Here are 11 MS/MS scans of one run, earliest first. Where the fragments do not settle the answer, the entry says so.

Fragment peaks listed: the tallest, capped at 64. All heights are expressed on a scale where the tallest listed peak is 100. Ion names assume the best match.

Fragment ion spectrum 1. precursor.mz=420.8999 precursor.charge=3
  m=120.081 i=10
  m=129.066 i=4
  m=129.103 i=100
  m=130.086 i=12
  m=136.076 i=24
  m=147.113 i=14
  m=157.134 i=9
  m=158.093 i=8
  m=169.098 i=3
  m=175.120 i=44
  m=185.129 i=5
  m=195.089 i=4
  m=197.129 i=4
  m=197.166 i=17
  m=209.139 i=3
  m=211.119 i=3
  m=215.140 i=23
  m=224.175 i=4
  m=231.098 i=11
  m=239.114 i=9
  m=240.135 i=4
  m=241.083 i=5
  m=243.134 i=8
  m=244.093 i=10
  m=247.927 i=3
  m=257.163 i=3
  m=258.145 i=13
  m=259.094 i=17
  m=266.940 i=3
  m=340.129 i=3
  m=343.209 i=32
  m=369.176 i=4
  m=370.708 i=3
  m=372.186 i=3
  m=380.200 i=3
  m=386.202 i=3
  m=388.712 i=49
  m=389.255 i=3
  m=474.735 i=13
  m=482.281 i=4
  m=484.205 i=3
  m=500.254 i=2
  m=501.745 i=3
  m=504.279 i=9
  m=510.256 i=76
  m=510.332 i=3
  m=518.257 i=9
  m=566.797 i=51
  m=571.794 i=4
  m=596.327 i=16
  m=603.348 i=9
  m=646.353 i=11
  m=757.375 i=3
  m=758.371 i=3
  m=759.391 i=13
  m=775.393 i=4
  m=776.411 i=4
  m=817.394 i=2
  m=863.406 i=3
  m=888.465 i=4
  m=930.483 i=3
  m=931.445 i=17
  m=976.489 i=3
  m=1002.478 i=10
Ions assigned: 175.120 (y(1)), 343.209 (y(3)), 776.411 (y(6)), 388.712 (y(6)^2+), 474.735 (y(8)^2+), 510.256 (y(9)^2+), 566.797 (y(10)^2+), 158.093 (y(1)-NH3), 482.281 (y(4)-NH3), 596.327 (y(5)-NH3), 759.391 (y(6)-NH3), 380.200 (y(6)-NH3^2+), 931.445 (y(8)-NH3), 1002.478 (y(9)-NH3), 501.745 (y(9)-NH3^2+), 224.175 (b(2)-H2O), 129.066 (int AG), 157.134 (int LA-CO), 169.098 (int PA), 185.129 (int LA), 244.093 (int AGD), 136.076 (immonium Y)
Proposed sequence: KLAGDYNRPAR
P(correct): 95%

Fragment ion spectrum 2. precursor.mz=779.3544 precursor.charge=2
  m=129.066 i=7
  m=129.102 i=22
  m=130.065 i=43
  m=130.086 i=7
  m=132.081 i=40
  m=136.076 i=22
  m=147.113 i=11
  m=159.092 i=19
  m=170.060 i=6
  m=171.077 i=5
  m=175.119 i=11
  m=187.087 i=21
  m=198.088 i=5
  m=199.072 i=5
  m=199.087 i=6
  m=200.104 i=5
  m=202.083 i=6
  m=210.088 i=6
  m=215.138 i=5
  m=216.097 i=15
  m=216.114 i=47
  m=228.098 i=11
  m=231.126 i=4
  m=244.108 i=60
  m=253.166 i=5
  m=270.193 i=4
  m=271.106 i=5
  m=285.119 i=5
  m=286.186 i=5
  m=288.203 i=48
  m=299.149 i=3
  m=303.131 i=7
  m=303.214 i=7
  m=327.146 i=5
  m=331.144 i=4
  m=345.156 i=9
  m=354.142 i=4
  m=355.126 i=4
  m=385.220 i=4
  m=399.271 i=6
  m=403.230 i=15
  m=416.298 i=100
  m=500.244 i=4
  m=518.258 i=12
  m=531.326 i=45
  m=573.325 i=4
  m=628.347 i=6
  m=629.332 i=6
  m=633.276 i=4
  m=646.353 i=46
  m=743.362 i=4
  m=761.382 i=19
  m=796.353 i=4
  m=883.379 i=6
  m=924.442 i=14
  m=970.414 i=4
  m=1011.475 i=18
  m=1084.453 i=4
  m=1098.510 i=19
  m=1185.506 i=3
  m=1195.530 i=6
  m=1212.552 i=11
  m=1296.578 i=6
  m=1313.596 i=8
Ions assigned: -
Proposed sequence: no peptide assigned

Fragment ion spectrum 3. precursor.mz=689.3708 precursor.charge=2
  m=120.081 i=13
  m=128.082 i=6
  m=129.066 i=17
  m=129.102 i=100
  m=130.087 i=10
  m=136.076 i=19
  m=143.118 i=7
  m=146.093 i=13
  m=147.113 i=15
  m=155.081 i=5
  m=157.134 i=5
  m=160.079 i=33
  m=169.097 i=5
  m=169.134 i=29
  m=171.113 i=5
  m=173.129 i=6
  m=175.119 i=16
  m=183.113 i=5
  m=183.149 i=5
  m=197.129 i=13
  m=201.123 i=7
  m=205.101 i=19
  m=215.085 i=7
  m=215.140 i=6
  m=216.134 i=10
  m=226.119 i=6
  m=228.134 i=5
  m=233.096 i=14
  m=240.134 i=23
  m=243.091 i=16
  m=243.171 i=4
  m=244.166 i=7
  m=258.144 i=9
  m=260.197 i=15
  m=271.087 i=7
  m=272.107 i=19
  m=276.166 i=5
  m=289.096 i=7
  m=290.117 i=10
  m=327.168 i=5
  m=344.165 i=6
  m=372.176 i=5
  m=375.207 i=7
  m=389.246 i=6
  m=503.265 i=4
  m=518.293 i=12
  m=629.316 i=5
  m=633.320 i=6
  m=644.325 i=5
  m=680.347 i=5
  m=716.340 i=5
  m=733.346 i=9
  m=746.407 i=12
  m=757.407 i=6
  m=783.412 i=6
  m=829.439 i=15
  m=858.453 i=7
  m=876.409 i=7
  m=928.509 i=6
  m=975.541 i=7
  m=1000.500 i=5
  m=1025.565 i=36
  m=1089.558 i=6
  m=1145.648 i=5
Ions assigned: 260.197 (y(2)), 389.246 (y(3)), 975.541 (y(8)), 1145.648 (y(10)), 233.096 (b(2)), 290.117 (b(3)), 876.409 (b(8)), 243.171 (y(2)-NH3), 215.085 (b(2)-H2O), 272.107 (b(3)-H2O), 205.101 (a(2))
Proposed sequence: MTGLSKEEIEKL
P(correct): 90%
Likely co-fragmented peptide: QC[Carbamidomethyl]PVM[Oxidation]LDEITR (2+), giving 175.119 (y(1)), 276.166 (y(2)), 289.096 (b(2)), 518.293 (y(4)), 633.320 (y(5)), 746.407 (y(6)), 1089.558 (y(9))

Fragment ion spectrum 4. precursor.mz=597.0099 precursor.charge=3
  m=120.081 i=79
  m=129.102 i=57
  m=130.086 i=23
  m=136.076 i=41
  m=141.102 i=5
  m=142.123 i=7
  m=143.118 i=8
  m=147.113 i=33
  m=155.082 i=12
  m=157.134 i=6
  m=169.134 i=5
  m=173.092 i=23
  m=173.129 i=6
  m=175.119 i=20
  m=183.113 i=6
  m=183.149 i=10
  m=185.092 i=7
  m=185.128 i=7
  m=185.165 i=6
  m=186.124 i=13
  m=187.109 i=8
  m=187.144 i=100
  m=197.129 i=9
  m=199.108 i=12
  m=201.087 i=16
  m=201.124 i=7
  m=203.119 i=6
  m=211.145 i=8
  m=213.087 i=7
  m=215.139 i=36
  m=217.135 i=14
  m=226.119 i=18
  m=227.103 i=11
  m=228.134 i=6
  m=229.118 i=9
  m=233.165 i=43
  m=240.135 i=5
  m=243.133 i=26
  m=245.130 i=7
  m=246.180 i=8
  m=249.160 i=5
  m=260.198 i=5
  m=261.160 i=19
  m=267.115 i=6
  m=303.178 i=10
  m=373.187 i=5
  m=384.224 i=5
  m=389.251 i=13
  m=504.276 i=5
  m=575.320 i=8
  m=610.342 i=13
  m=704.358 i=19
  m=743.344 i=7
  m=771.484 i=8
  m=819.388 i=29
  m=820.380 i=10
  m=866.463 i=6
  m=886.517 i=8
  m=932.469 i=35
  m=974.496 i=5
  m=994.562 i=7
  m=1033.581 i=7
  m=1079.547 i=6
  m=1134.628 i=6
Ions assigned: 147.113 (y(1)), 246.180 (y(2)), 866.463 (y(7)), 994.562 (y(8)), 610.342 (y(10)^2+), 215.139 (b(2)), 129.102 (y(1)-H2O), 130.086 (y(1)-NH3), 197.129 (b(2)-H2O), 575.320 (b(10)-NH3^2+), 187.144 (a(2)), 136.076 (immonium Y)
Proposed sequence: TILELPQKENTYLVK
P(correct): 90%

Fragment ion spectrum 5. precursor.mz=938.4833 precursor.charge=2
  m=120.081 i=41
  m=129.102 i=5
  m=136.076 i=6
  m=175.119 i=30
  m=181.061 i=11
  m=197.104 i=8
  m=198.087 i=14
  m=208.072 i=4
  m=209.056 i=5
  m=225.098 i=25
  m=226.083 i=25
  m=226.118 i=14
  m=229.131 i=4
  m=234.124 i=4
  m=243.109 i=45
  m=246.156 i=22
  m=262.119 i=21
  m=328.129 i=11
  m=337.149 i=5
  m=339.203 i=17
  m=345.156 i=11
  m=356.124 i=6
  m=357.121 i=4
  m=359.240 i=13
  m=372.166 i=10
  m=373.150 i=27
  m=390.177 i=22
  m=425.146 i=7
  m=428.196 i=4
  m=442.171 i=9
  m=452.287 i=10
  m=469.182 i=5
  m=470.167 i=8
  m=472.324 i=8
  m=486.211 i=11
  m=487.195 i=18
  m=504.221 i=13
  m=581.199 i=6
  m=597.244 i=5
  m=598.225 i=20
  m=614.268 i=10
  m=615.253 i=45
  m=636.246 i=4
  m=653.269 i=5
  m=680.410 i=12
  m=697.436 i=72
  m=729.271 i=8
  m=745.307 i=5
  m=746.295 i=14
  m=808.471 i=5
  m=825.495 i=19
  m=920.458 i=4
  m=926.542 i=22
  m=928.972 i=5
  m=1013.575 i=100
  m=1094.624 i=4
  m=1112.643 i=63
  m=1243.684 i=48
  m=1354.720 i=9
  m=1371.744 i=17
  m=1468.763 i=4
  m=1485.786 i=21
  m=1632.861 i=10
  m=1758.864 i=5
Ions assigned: -
Proposed sequence: no peptide assigned

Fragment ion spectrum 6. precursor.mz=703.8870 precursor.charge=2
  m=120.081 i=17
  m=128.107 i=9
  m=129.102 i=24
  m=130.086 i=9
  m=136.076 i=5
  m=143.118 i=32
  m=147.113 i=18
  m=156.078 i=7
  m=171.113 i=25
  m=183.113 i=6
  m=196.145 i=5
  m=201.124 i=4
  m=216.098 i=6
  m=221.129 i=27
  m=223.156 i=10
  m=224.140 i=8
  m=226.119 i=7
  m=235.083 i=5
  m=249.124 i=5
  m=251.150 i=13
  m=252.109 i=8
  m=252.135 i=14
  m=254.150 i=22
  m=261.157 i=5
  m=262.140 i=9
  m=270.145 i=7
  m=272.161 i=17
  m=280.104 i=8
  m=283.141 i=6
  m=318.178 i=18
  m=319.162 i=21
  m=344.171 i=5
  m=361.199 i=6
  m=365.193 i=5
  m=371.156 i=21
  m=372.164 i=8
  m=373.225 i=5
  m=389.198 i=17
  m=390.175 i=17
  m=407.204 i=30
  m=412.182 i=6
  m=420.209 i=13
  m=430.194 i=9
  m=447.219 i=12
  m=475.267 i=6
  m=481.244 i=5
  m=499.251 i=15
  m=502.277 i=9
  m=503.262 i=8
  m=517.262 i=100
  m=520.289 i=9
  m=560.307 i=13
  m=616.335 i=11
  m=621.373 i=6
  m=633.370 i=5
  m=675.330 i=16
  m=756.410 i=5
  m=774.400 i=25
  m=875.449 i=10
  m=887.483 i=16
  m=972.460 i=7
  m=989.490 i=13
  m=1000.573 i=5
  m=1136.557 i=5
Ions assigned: -
Proposed sequence: unidentified

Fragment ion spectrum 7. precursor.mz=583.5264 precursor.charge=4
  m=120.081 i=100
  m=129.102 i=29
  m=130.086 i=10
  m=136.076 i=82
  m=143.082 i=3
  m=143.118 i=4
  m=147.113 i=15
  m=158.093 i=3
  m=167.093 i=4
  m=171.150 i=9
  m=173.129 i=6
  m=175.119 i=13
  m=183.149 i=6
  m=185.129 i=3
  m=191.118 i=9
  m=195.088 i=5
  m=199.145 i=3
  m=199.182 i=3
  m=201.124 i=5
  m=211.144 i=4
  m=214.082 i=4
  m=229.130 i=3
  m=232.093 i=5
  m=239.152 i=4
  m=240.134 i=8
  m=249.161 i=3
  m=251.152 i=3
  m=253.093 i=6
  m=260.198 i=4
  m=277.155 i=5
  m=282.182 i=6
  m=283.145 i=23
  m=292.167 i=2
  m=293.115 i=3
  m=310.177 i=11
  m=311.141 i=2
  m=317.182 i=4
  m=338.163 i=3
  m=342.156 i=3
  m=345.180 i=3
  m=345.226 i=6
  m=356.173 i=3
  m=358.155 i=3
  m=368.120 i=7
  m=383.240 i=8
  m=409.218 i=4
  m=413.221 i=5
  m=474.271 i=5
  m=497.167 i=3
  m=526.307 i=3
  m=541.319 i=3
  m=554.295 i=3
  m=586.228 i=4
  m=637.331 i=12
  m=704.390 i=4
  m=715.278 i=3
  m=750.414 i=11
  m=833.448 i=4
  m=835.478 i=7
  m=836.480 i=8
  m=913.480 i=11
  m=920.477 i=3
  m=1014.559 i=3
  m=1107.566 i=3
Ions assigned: -
Proposed sequence: unassigned

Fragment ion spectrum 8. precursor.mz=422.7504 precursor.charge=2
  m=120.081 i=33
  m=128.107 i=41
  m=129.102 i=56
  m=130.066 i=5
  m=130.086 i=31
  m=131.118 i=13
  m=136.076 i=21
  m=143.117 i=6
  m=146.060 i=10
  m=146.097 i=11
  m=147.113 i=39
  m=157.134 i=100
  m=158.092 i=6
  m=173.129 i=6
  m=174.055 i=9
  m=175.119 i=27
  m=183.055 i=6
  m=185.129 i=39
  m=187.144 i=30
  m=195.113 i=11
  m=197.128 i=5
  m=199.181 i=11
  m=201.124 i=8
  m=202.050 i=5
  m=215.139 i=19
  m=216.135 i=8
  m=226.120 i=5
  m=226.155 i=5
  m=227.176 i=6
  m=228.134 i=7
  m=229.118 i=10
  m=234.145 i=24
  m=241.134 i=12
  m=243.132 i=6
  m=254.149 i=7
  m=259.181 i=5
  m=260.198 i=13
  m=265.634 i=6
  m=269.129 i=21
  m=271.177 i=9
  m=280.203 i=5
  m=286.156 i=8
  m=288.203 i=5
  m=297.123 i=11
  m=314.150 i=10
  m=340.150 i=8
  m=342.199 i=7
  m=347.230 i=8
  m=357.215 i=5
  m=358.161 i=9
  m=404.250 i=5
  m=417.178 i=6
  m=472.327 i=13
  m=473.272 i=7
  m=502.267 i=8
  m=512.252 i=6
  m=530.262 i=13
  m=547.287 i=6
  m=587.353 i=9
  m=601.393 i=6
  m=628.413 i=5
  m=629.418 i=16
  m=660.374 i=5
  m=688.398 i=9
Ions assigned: -
Proposed sequence: not identified

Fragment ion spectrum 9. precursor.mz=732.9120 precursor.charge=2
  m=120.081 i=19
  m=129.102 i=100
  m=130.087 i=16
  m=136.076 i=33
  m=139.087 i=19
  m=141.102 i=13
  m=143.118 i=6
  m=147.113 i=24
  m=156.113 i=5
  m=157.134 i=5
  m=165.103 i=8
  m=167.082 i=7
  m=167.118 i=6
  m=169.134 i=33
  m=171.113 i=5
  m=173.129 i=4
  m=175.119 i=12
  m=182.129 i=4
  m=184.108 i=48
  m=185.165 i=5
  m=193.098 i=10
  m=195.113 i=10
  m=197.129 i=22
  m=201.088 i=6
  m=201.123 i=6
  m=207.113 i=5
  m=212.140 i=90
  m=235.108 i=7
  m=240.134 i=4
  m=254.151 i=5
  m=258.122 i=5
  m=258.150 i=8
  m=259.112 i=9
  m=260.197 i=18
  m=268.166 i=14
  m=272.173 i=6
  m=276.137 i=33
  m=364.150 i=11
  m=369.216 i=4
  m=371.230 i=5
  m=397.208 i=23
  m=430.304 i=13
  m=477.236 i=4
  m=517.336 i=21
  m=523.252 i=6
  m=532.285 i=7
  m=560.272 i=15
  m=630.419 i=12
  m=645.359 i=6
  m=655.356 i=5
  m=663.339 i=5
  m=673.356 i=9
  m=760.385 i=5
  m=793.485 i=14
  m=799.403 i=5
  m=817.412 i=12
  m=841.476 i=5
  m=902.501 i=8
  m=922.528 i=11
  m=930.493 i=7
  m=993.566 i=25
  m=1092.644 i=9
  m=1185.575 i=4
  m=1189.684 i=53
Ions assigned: 147.113 (y(1)), 260.197 (y(2)), 430.304 (y(4)), 517.336 (y(5)), 630.419 (y(6)), 793.485 (y(7)), 922.528 (y(8)), 993.566 (y(9)), 1189.684 (y(11)), 276.137 (b(2)), 129.102 (y(1)-H2O), 130.087 (y(1)-NH3), 212.140 (b(2)-CH4SO), 259.112 (b(2)-NH3), 268.166 (int PVA), 364.150 (int AEY), 371.230 (int LSGL), 397.208 (int PVAE), 477.236 (int AEYL), 560.272 (int PVAEY), 673.356 (int PVAEYL), 136.076 (immonium Y)
Proposed sequence: M[Oxidation]KPVAEYLSGLLK
P(correct): 99%

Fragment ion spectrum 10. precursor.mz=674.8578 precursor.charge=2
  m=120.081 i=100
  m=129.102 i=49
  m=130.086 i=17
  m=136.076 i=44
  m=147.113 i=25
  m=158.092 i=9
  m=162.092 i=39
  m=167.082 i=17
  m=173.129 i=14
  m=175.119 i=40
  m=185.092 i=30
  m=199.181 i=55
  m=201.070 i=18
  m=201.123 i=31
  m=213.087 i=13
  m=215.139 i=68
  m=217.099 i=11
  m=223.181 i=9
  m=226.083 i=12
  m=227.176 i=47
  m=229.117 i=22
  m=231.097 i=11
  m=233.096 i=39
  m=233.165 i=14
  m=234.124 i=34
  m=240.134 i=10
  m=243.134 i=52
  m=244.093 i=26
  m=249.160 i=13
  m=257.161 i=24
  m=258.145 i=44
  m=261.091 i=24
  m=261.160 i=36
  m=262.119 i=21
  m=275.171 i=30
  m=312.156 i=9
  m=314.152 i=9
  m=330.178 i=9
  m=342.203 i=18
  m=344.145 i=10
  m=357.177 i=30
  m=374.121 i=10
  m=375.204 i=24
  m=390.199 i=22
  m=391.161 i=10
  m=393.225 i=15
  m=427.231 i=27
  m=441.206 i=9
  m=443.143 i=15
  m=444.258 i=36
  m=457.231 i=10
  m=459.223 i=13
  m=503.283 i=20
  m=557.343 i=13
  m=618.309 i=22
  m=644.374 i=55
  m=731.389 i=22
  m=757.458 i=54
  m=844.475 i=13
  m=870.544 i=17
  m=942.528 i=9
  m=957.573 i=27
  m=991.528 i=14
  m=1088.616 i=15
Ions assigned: 175.119 (y(1)), 444.258 (y(4)), 557.343 (y(5)), 644.374 (y(6)), 757.458 (y(7)), 870.544 (y(8)), 957.573 (y(9)), 1088.616 (y(10)), 261.091 (b(2)), 158.092 (y(1)-NH3), 330.178 (y(3)-NH3), 427.231 (y(4)-NH3), 374.121 (b(3)-H2O), 233.096 (a(2))
Proposed sequence: EMMSLLSIPTAR
P(correct): 90%

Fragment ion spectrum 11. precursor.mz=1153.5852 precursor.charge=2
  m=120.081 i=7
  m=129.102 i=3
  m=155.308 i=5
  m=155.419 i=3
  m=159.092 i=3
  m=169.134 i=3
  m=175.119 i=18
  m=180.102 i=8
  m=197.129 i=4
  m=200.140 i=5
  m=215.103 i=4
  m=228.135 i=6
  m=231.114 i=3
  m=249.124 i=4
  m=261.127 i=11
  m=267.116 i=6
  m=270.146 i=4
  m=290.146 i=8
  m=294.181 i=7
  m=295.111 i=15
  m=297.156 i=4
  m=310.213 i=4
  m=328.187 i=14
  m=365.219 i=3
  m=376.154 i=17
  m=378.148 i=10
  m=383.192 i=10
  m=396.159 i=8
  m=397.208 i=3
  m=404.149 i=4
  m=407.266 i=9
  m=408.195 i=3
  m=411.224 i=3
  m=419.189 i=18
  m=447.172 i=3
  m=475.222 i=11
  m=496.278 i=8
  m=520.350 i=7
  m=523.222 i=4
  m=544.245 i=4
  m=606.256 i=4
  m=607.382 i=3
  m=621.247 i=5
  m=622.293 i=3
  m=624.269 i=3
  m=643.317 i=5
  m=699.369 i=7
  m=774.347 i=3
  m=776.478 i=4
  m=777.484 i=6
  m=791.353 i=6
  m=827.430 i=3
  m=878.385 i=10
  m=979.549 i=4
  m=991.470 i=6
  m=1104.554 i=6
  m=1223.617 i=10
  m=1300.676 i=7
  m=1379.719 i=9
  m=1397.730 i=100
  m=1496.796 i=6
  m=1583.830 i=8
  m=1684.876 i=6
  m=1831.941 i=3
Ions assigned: 175.119 (y(1)), 290.146 (y(2)), 419.189 (y(3)), 621.247 (y(5)), 791.353 (y(7)), 878.385 (y(8)), 991.470 (y(9)), 1104.554 (y(10)), 1300.676 (y(12)), 1397.730 (y(13)), 699.369 (y(13)^2+), 1496.796 (y(14)), 1583.830 (y(15)), 1684.876 (y(16)), 1831.941 (y(17)), 215.103 (b(2)), 328.187 (b(3)), 475.222 (b(4)), 622.293 (b(5)), 1379.719 (y(13)-H2O), 411.224 (b(4)-CH4SO), 169.134 (int VP-CO), 197.129 (int VP), 231.114 (int FT-H2O), 249.124 (int FT), 261.127 (int LM[Oxidation]), 267.116 (int M[Oxidation]F-CO), 294.181 (int VPP), 295.111 (int M[Oxidation]F), 310.213 (int PVL), 376.154 (int DLM[Oxidation]), 378.148 (int M[Oxidation]FT-H2O), 396.159 (int M[Oxidation]FT), 407.266 (int PPVL), 408.195 (int LM[Oxidation]F), 520.350 (int PPVLL), 523.222 (int DLM[Oxidation]F), 607.382 (int PPVLLS), 120.081 (immonium F)
Proposed sequence: VDLM[Oxidation]FTSVPPVLLSGLSDEDR
P(correct): 99%

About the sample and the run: The biological source of the sample is Treponema denticola ATCC 35405. The sample: strain: ATCC 35405. Proteins were proteolysed with trypsin. Instrument: Q Exactive (fragmentation by HCD).